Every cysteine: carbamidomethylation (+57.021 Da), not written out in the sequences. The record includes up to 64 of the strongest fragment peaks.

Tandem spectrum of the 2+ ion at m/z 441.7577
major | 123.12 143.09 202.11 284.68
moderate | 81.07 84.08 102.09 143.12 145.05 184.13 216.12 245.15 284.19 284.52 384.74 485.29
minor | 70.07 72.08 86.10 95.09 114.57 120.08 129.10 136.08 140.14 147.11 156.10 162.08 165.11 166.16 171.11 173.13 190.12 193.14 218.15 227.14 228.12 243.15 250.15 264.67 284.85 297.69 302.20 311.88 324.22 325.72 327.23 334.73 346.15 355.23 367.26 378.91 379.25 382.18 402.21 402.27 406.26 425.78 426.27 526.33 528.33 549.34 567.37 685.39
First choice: AVYFALAK
Reliability: probable, 90%
Modifications: none
Monoisotopic mass: 881.5011 Da
Precursor error: -0.3 ppm
Protein match: Small ribosomal subunit protein uS5 (Esi_0345_0012, D7FYI4)
Organism: Ectocarpus siliculosus
Measured neutral mass: 881.501 Da
Identified fragments: immonium V at 72.08, immonium K-NH3 at 84.08, immonium L/I at 86.10, immonium F at 120.08, y1-H2O+ at 129.10, immonium Y at 136.08, a2+ at 143.12, y1+ at 147.11, b2+ at 171.11, y2+ at 218.15, y4+ at 402.27, y5+ at 549.34

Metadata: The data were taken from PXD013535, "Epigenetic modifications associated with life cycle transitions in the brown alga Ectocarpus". The sample was obtained from Ectocarpus siliculosus. Conditions of this sample: strain: Ec32; material: histones from isolated nuclei; extract: acid-extracted histones, SDS-PAGE gel band, protease digest. Protease used: trypsin. Run on Q Exactive HF-X, fragmented with HCD.